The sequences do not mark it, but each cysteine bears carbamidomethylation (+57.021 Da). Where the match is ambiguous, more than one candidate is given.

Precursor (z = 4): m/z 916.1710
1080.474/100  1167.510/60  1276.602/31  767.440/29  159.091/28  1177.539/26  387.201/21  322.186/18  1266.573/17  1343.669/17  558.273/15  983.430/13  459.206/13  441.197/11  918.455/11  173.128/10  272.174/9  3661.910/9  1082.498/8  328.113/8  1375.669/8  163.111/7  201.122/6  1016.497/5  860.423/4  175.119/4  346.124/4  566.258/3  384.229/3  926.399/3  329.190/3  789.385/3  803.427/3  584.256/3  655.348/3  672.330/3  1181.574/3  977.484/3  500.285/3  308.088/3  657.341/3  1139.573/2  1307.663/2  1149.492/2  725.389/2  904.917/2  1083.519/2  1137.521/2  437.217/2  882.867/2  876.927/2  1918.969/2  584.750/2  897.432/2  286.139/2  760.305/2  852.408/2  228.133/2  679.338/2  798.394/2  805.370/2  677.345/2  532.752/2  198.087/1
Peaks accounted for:
* 175.119 = y1
* 322.186 = y2
* 437.217 = y3
* 566.258 = y4
* 679.338 = y5
* 926.399 = y7
* 983.430 = y8
* 1080.474 = y9
* 1167.510 = y10
* 584.256 = y10²⁺
* 201.122 = b2
* 387.201 = b3
* 500.285 = b4
* 1082.498 = b21²⁺
* 1149.492 = y10-H2O
* 789.385 = b7-H2O
* 173.128 = a2
* 159.091 = Imm-W
Putative peptide: SLWIGYSFLMHTGAGDQGGGQALM[Oxidation]SPGSCLEDFR [70%]; SLWIGYSFLM[Oxidation]HTGAGDQGGGQALMSPGSCLEDFR [10%]; SLWIGYSFLM[Oxidation]HTAAGDEGGGQSLVSPGSCLEDFR picked at isotope +1 [5%]
Observed mass: 3660.655 Da

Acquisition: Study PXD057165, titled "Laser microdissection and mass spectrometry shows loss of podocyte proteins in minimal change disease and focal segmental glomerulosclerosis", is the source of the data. This sample is of Homo sapiens origin. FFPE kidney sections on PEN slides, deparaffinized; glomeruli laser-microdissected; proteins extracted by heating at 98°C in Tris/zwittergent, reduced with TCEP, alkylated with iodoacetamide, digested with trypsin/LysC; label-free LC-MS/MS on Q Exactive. The sample: material: kidney glomeruli (laser-microdissected, FFPE biopsy); clinical group: minimal change disease. The enzyme used for digestion was trypsin. For these measurements the instrument was Q Exactive.